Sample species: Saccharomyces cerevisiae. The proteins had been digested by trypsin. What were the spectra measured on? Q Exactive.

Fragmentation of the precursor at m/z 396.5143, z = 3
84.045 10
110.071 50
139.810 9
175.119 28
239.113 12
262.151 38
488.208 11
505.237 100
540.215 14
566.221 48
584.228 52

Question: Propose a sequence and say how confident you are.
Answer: HTEDTVNESR - firm, 99%

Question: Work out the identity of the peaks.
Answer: immonium E-H2O (84.045) | immonium H (110.071) | y_1 (175.119) | b_2 (239.113) | y_2 (262.151) | y_4-NH3 (488.208) | y_4 (505.237) | b_5-H2O (566.221) | b_5 (584.228)